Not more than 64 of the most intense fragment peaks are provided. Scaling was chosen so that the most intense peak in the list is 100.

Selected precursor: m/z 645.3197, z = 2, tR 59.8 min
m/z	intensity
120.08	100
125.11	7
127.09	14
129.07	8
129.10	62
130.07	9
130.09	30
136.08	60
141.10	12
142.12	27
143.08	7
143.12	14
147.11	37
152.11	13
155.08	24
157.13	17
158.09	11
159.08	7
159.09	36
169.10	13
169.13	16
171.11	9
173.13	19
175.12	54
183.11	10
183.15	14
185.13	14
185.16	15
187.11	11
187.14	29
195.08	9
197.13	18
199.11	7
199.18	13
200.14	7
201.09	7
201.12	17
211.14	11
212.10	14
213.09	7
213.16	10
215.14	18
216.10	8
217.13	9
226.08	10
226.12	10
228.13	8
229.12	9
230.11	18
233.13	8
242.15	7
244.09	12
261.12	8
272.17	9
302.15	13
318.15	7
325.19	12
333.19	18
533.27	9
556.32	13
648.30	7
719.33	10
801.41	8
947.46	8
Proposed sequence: LTQDLADEAWK, 90%
Formula: C57H88N14O20 | Calculated monoisotopic mass: 1288.6299 Da | Mass error: -3.9 ppm | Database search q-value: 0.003 | Stretches of unproven order: L1-T2, D4-L5, E8-A9
Assignments:
120.08	100	?
125.11	7	?
127.09	14	?
129.07	8	?
129.10	62	y1-18
130.07	9	?
130.09	30	y1-17
136.08	60	?
141.10	12	?
142.12	27	?
143.08	7	?
143.12	14	?
147.11	37	y1
152.11	13	?
155.08	24	?
157.13	17	?
158.09	11	?
159.08	7	?
159.09	36	imm. W
169.10	13	?
169.13	16	?
171.11	9	?
173.13	19	?
175.12	54	?
183.11	10	?
183.15	14	?
185.13	14	?
185.16	15	?
187.11	11	?
187.14	29	a2
195.08	9	?
197.13	18	b2-18
199.11	7	?
199.18	13	?
200.14	7	?
201.09	7	?
201.12	17	?
211.14	11	?
212.10	14	?
213.09	7	?
213.16	10	?
215.14	18	b2
216.10	8	?
217.13	9	?
226.08	10	?
226.12	10	?
228.13	8	?
229.12	9	?
230.11	18	?
233.13	8	?
242.15	7	?
244.09	12	?
261.12	8	?
272.17	9	?
302.15	13	?
318.15	7	?
325.19	12	b3-18
333.19	18	y2
533.27	9	y4
556.32	13	?
648.30	7	y5
719.33	10	y6
801.41	8	?
947.46	8	y8

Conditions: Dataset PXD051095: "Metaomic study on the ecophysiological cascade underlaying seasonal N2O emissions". Sample conditions: organism: wastewater treatment plant microbial community; extract: total protein, tryptic peptides. Proteins were subjected to digestion with trypsin. The measurements used Q Exactive Plus as the mass spectrometer and HCD for fragmentation.